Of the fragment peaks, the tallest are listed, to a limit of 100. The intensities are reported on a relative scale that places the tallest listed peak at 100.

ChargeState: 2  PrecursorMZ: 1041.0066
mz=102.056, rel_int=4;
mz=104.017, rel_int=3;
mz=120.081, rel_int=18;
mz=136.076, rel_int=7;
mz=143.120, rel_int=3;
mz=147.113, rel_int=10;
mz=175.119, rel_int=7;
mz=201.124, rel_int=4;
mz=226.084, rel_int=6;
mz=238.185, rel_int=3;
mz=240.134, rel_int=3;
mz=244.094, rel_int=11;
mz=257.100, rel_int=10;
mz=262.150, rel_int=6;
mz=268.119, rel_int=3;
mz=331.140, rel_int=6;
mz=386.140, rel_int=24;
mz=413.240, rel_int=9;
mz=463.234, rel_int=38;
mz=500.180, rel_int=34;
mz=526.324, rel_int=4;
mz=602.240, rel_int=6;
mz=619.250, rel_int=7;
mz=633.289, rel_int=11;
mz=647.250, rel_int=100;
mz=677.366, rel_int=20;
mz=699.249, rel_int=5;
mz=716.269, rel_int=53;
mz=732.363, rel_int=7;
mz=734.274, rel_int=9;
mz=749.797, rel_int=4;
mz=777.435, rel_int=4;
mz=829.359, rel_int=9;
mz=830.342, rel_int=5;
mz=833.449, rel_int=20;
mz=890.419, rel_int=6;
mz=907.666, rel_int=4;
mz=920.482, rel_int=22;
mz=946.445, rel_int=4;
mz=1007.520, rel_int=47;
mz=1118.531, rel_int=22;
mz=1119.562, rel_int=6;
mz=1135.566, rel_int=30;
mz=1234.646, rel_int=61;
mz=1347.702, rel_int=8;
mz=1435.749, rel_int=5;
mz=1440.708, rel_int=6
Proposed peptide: C(pyrocam)LENFSLVQSSGVTIC(cam)GVK (confidence 0.70)
Measured neutral mass: 2079.999 Da
Fragment assignments:
  147.113 y1
  463.234 y4
  677.366 y6
  833.449 y8
  920.482 y9
  1007.520 y10
  1135.566 y11
  1234.646 y12
  257.100 b2
  386.140 b3
  500.180 b4
  647.250 b5
  734.274 b6
  946.445 b8
  1118.531 y11-NH3
  716.269 b6-H2O
  829.359 b7-H2O
  830.342 b7-NH3
  201.124 SL internal
  226.084 EN-H2O internal
  244.094 EN internal
  102.056 immonium E
  120.081 immonium F

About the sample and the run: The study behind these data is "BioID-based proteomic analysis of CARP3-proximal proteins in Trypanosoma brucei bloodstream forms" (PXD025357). This sample is of Trypanosoma brucei origin. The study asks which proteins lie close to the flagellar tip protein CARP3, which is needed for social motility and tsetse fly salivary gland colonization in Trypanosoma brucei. Recorded for this sample: material: cells; time: bloodstream form. Digested with trypsin. Which instrument? Q Exactive. These are deconvoluted peaks, so an ion of higher charge, the precursor included, can appear at its 1+ m/z.